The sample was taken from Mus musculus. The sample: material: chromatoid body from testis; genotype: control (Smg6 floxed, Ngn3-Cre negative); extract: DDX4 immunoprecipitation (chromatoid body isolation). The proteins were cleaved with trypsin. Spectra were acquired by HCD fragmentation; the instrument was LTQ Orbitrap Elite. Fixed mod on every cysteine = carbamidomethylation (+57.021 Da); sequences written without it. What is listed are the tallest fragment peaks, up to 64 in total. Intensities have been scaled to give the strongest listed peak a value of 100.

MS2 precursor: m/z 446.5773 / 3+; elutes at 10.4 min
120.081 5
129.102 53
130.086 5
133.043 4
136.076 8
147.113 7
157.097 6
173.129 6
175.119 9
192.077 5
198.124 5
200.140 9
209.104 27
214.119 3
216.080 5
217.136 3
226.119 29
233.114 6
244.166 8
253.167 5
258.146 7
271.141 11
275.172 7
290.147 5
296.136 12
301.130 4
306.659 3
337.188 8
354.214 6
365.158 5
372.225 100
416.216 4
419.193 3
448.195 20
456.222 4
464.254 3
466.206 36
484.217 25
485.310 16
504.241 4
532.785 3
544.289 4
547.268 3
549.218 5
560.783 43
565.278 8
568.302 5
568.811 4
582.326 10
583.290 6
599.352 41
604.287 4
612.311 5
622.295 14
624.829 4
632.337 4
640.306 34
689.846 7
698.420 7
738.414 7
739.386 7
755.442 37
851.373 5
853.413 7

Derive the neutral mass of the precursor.
Result 1336.710 Da; calc: (m/z − 1.00728) × 3.

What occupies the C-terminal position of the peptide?
Lysine, written K.

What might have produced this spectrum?
1. AHSSTVGVNLPQK (99%)

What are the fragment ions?
147.113 = y1+ +K | 275.172 = y2+ +Q | 372.225 = y3+ +P | 485.310 = y4+ +L | 599.352 = y5+ +N | 698.420 = y6+ +V | 755.442 = y7+ +G | 209.104 = b2+ +AH | 296.136 = b3+ +S | 484.217 = b5+ +ST | 583.290 = b6+ +V | 640.306 = b7+ +G | 853.413 = b9+ +VN | 129.102 = y1-H2O+ | 130.086 = y1-NH3+ | 258.146 = y2-NH3+ | 354.214 = y3-H2O+ | 582.326 = y5-NH3+ | 738.414 = y7-NH3+ | 365.158 = b4-H2O+ | 466.206 = b5-H2O+ | 565.278 = b6-H2O+ | 622.295 = b7-H2O+ | 456.222 = a5+ | 612.311 = a7+ | 157.097 = VG internal | 198.124 = PQ-CO internal | 214.119 = VN internal | 226.119 = PQ internal | 271.141 = GVN internal

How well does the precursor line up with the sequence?
Calculation gives m/z 446.5772, hence an error of +0.1 ppm.

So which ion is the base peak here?
mz=372.225; ion=y3+; description=the last 3 residues (PQK), charge 1+